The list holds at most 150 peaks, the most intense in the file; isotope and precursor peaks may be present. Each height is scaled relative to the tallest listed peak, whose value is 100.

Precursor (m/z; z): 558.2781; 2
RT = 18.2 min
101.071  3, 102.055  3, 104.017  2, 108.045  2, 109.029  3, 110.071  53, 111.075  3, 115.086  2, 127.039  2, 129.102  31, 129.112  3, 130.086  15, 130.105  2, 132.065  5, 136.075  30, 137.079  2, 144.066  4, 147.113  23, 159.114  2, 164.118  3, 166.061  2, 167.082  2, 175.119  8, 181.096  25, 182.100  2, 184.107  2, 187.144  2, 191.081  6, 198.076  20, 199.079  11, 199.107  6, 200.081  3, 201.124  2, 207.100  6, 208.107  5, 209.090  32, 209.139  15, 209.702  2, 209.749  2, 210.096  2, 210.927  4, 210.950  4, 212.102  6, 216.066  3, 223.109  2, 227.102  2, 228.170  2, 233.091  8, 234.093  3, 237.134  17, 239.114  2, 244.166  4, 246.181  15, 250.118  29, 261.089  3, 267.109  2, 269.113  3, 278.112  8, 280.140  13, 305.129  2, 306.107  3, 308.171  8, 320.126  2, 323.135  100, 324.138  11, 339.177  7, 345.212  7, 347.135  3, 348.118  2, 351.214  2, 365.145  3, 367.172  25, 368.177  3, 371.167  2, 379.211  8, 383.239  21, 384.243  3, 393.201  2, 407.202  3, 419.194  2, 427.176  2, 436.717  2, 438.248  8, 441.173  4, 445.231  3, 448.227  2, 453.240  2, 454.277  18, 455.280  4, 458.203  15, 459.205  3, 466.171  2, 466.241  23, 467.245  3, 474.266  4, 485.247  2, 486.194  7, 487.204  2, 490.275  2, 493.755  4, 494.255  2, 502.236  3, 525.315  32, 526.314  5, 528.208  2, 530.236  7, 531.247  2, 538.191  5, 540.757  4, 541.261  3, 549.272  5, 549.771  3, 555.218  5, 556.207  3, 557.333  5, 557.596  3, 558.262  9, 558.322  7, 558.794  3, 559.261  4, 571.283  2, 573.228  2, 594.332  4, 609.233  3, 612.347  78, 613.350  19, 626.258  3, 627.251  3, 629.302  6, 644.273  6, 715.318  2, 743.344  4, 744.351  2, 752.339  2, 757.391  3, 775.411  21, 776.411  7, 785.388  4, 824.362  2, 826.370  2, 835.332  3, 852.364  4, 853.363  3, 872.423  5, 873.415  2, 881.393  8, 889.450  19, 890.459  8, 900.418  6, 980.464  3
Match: EPNYSAAHVK - 99%
Formula: C49H74N14O16
Calculated monoisotopic mass: 1114.5407 Da
Precursor mass error: +0.8 ppm
Matched intensity: 66%
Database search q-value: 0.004
Precursor neutral mass: 1114.542 Da
Peaks accounted for: y1 = 147.11, y2 = 246.18, y3 = 383.24, y4 = 454.28, y5 = 525.32, y6 = 612.35, y7 = 775.41, y8 = 889.45, y8^2+ = 445.23, y9^2+ = 493.76, b2 = 227.10, y1-18 = 129.10, y1-17 = 130.09, y2-18 = 228.17, y6-18 = 594.33, y7-18 = 757.39, y8-17 = 872.42, y8-17^2+ = 436.72, y9-17^2+ = 485.25, b2-18 = 209.09, b3-18 = 323.14, b4-18 = 486.19, b5-18 = 573.23, b6-18 = 644.27, b8-18 = 852.36, b8-17^2+ = 427.18, a1 = 102.06, a2 = 199.11, precursor-18^2+ = 549.27, internal-PN-28 = 184.11, internal-HV-28 = 209.14, internal-PN = 212.10, internal-HV = 237.13, internal-NY-28 = 250.12, internal-NY = 278.11, internal-AAH = 280.14, internal-AHV = 308.17, internal-NYS-18 = 347.14, internal-NYS = 365.15, internal-SAAH = 367.17, internal-AAHV = 379.21, immonium H = 110.07, immonium Y = 136.08, immonium H M+1 = 111.08, y1-18 M+1 = 130.11, immonium Y M+1 = 137.08, b3-18 M+1 = 324.14, internal-SAAH M+1 = 368.18, y3 M+1 = 384.24, y4 M+1 = 455.28, y9^2+ M+1 = 494.26, y5 M+1 = 526.31, precursor-18^2+ M+1 = 549.77, y6 M+1 = 613.35, y7 M+1 = 776.41, b8-18 M+1 = 853.36, y8 M+1 = 890.46

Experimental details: Enzymatic digestion was performed using trypsin. Spectra from Q Exactive HF.